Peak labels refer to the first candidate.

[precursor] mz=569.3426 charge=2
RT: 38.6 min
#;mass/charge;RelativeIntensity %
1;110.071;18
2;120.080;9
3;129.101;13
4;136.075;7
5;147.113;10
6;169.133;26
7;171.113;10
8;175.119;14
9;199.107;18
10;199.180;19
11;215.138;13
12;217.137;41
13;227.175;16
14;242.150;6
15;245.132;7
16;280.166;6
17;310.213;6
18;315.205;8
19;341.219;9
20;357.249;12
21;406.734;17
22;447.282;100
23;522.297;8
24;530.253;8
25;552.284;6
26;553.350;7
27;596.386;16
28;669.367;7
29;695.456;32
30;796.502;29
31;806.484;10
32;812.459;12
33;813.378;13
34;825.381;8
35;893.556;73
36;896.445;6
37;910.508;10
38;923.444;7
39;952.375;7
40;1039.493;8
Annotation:
447.282  y8 2+
893.556  y8
217.137  a2
695.456  y6
796.502  y7
199.107  PT internal
596.386  y5
129.101  y1-H2O
171.113  PT-CO internal
147.113  y1
341.219  y3
245.132  b2
Sequence: IMPTVVRPPK 0.99
PTMs: none
Chemical formula: C52H92N14O12S
Intensity explained: 55%
Bonds covered: 6 of 9
From protein: Polyamine-transporting ATPase 13A3 (ATP13A3, Q9H7F0)
Protein's organism: Homo sapiens

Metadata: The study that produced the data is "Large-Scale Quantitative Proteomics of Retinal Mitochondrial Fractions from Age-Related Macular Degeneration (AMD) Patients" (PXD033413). Biological source: Homo sapiens. Conditions of this sample: material: retinal pigment epithelium, organelle-enriched fraction; clinical group: early AMD (Minnesota Grading System stage 2). The proteins had been digested by trypsin. Mass spectrometer used: Orbitrap Fusion Lumos.